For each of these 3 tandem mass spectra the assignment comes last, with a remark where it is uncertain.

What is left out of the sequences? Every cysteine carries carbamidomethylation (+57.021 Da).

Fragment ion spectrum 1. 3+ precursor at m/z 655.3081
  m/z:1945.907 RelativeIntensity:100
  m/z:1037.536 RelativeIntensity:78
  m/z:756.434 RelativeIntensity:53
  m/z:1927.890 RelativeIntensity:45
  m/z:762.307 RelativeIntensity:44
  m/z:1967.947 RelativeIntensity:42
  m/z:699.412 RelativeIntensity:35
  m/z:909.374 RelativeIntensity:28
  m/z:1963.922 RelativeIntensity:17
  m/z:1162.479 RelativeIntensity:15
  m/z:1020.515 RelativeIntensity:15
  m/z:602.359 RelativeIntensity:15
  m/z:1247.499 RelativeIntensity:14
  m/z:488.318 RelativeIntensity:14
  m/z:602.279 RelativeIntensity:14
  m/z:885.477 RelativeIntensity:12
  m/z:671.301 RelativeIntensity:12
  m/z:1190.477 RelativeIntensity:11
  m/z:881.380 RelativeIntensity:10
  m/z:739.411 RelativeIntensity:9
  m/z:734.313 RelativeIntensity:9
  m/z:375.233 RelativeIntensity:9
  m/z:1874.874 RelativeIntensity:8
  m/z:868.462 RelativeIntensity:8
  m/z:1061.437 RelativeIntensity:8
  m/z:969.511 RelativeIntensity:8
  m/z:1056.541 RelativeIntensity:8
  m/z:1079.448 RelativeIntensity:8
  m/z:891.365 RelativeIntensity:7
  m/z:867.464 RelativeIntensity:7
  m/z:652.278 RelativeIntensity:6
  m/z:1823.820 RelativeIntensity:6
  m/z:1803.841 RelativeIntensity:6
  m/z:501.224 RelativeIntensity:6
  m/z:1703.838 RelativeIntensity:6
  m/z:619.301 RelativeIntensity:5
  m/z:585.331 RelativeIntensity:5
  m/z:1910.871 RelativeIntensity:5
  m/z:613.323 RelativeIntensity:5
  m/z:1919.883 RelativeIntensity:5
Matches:
#1 AADKDTCFST(-18.01)EGPNLVTR - 0.55
#2 AADKDTCFS(-18.01)TEGPNLVTR - 0.35
Peak labels under the best match:
375.233,y3
488.318,y4
501.224,b5
585.331,y5-NH3
602.279,b6
602.359,y5
699.412,y6
734.313,a7
739.411,y7-NH3
756.434,y7
762.307,b7
867.464,y8-H2O
881.380,a8
885.477,y8
891.365,b8-H2O
909.374,b8
1037.536,y10-H2O
1061.437,b10-H2O
1079.448,b10
1190.477,b11-H2O
1247.499,b12-H2O
1803.841,y16-H2O
1874.874,y17-H2O
1963.922,p

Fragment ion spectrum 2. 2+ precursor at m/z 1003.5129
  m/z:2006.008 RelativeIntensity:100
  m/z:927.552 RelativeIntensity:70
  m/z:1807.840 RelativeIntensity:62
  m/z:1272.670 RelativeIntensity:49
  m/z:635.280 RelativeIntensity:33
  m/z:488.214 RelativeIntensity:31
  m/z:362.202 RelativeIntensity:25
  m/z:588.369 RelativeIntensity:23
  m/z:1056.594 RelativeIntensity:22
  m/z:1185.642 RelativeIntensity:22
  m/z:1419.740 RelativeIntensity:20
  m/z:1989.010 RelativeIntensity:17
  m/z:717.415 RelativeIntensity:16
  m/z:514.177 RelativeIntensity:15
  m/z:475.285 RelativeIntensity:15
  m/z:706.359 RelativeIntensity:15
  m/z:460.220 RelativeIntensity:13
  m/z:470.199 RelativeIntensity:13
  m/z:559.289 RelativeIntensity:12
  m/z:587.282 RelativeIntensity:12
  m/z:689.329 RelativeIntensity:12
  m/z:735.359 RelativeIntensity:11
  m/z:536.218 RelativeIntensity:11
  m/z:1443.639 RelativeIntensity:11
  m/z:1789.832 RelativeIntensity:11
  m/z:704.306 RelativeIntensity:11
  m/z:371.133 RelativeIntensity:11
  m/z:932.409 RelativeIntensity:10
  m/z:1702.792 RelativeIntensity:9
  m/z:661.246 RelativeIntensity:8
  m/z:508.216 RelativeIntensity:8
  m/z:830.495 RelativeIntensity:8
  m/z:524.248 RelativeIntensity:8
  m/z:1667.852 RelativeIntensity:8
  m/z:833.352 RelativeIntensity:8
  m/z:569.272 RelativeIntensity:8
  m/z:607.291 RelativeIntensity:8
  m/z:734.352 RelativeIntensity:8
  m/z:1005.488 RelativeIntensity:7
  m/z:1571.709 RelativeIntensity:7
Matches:
#1 VVD(-18.01)GSFFSEEPLELLSQK - 0.50
#2 VVDGS(-18.01)FFSEEPLELLSQK - 0.35
#3 none of these - 0.15
Peak labels under the best match:
362.202,y3
475.285,y4
559.289,a6
569.272,b6-H2O
587.282,b6
588.369,y5
706.359,a7
717.415,y6
734.352,b7
830.495,y7
927.552,y8
932.409,b9-H2O
1056.594,y9
1185.642,y10
1272.670,y11
1419.740,y12
2006.008,p

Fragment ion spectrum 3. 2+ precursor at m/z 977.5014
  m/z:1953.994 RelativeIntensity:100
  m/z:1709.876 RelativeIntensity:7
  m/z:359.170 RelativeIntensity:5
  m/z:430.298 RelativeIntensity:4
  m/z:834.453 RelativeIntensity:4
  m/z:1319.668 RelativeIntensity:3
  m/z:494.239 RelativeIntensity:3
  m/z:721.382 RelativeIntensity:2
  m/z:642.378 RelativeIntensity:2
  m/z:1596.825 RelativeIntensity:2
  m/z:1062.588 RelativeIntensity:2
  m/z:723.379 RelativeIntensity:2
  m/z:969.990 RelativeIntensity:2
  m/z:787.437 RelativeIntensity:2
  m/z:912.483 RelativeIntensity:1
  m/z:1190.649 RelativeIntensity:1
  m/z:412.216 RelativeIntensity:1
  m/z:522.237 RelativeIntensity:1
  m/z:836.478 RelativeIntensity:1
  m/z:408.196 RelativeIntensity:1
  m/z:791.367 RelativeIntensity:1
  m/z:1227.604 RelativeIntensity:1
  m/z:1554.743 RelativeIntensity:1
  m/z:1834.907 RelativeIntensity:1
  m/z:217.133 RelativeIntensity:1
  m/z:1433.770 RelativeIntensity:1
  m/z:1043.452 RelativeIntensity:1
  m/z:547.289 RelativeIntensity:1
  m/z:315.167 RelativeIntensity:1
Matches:
#1 MLNYIEQEVIGPDGLIK plus a sodium ion in place of a proton (+21.982 Da), site not determined - 0.90
Peak labels:
217.133,a2
359.170,b3
430.298,y4
494.239,a4
522.237,b4
721.382,y7
834.453,y8
1062.588,y10
1190.649,y11
1319.668,y12
1709.876,y15
1953.994,p

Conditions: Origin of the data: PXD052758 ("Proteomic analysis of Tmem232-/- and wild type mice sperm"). This one is from Mus musculus. The sample was digested using trypsin. Measured on timsTOF Pro. The peak lists were processed by MaxQuant, which moves fragments of known charge to their 1+ m/z.